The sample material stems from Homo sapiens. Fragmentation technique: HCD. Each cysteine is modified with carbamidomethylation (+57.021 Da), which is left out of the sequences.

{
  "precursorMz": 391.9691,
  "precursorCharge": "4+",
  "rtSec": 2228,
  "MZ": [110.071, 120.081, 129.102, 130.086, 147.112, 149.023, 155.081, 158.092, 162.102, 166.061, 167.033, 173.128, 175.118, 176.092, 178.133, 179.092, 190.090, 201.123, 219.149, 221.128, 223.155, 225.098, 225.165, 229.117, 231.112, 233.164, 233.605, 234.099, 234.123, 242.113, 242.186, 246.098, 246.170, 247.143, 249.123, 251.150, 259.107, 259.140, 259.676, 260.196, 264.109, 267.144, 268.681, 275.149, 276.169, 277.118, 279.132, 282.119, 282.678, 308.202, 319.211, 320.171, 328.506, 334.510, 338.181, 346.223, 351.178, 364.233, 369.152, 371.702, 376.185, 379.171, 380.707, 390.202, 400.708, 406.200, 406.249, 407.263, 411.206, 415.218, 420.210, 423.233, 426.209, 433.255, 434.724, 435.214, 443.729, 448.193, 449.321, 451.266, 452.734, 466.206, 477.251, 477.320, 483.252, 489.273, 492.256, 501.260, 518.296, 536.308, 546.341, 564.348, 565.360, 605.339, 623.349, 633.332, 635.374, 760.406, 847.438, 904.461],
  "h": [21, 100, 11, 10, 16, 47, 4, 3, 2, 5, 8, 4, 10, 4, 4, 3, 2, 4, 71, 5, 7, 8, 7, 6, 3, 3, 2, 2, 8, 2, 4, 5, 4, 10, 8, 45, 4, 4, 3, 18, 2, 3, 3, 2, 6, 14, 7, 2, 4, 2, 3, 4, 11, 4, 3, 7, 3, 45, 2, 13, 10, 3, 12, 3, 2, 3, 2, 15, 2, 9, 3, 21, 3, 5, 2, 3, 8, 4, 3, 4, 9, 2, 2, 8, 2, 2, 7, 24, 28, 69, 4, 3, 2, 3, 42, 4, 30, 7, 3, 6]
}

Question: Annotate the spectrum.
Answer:
imm H	110.071
imm F	120.081
int. PG	155.081
y1-NH3	158.092
int. LS-CO	173.128
y1	175.118
int. LS	201.123
int. FT-CO	221.128
a2	223.155
int. SH	225.098
int. FT-H2O	231.112
int. SPG	242.113
int. FT	249.123
b2	251.150
y2-NH3	259.140
int. GSH-H2O	264.109
y2	276.169
int. GSH	282.119
b5++	282.678
int. HSL-H2O	320.171
y9+++	334.510
int. HSL	338.181
b3-H2O	346.223
b3	364.233
int. GSHS	369.152
y6-H2O++	371.702
int. PGSH	379.171
y6++	380.707
y7-H2O++	415.218
y3	423.233
y8-H2O++	443.729
a4	449.321
int. HLLS	451.266
y8++	452.734
int. PGSHS	466.206
b4	477.320
y9-H2O++	492.256
y9++	501.260
b5-H2O	546.341
b5	564.348
y5-H2O	605.339
y5	623.349
y6	760.406
y7	847.438
y8	904.461

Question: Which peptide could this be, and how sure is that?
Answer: LHLLSPGSHSLFTR (0.99)

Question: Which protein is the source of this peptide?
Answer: Cholinesterase (BCHE, P06276), residues 234 to 247.

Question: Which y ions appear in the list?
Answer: y1, y2, y3, y5, y6, y7, y8 and y9.

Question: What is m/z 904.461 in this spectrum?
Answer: m/z 904.461 is assigned as y8, that is, the last 8 residues (GSHSLFTR), charge 1+.